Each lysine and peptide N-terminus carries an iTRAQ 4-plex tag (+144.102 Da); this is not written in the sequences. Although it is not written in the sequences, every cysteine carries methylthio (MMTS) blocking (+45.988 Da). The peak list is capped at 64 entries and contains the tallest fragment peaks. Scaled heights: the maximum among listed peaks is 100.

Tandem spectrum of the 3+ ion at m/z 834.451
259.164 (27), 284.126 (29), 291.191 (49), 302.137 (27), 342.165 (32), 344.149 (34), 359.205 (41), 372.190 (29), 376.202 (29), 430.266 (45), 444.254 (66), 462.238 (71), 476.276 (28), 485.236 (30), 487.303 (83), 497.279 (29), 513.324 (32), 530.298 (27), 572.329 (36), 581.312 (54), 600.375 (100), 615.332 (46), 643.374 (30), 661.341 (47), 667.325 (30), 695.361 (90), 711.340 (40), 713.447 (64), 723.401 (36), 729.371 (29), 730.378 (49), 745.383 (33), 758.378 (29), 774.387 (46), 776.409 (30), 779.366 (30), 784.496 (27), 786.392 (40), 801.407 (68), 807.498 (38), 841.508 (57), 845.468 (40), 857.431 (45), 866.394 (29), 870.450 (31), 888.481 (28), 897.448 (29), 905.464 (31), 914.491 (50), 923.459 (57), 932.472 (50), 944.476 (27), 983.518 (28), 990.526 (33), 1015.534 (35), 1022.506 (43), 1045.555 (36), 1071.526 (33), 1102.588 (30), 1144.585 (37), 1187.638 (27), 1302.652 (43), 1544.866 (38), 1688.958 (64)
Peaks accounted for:
mz,ion
530.298,y4
730.378,y6 +EA
801.407,y7 +A
914.491,y8 +I
1015.534,y9 +T
1144.585,y10 +E
1302.652,y12 +SA
430.266,b3 +TLA
487.303,b4 +G
600.375,b5 +I
713.447,b6 +L
784.496,b7 +A
841.508,b8 +G
Assignment: TLAGILAGSTGLSAETIAEALQNR [90%]
Modified residues: only the fixed ones
Theoretical neutral mass: 2500.3619 Da
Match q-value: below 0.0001
Source protein: PTS sugar transporter subunit IIA (DN052_11365, A0A2W1KNY8)
Organism: Acidithiobacillus ferrooxidans
Order not shown by the fragments: T1-A3, S9-L12, S13-A14, E19-A20, L21-R24

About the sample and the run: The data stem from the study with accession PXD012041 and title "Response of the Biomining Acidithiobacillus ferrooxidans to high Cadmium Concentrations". The sample originates from Acidithiobacillus ferrooxidans ATCC 53993. Sample conditions: strain: ATCC 53993; material: cells; itraq mix: control (114), adapted to 100 mM CdSO4 (115), 60 min shock in 75 mM CdSO4 (116). Peptides were generated by digestion with trypsin. The data come from TripleTOF 5600.